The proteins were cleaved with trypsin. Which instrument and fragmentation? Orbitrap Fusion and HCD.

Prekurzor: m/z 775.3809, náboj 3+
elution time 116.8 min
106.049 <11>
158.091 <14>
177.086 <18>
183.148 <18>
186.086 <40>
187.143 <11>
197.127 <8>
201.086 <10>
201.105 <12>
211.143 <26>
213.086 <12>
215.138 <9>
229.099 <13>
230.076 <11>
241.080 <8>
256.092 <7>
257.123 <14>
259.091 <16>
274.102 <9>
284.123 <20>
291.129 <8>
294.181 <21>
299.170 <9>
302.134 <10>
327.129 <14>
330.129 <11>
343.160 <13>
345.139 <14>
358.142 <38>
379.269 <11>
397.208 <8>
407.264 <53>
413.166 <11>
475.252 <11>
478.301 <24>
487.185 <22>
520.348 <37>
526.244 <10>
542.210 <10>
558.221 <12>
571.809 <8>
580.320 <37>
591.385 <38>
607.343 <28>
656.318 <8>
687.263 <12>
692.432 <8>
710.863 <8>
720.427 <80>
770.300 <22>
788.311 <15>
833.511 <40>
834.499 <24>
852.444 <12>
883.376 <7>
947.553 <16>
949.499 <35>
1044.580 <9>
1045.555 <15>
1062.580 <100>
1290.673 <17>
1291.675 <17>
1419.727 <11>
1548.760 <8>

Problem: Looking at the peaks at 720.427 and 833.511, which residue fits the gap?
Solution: The distance between the peaks is 113.084, which fits the residue mass of leucine or isoleucine (L/I), 113.084.

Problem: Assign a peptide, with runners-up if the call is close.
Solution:
1. IPPVLAELNDPMEEAETIANAS | secure

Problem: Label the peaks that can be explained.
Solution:
ion	m/z
y1	106.049
internal-AN-CO	158.091
y2	177.086
a2	183.148
internal-AN	186.086
internal-TI-CO	187.143
internal-PV	197.127
internal-AE	201.086
internal-PM-CO	201.105
b2	211.143
internal-DP	213.086
internal-TI	215.138
internal-PM	229.099
internal-ND	230.076
internal-EE-H2O	241.080
internal-ANA	257.123
internal-EE	259.091
y3-NH3	274.102
internal-AET-H2O	284.123
y3	291.129
internal-PPV	294.181
internal-IAN	299.170
internal-AET	302.134
internal-NDP	327.129
internal-EEA	330.129
internal-LND	343.160
y4-NH3	345.139
internal-PME	358.142
a4	379.269
b4	407.264
y5	475.252
internal-PPVLA	478.301
internal-PMEE	487.185
b5	520.348
internal-PMEEA	558.221
b6	591.385
internal-PPVLAE	607.343
internal-PMEEAE	687.263
a7	692.432
b7	720.427
b8	833.511
b9	947.553
b10-NH3	1045.555
b10	1062.580
b12	1290.673
b12 M+1	1291.675
b13	1419.727
b14	1548.760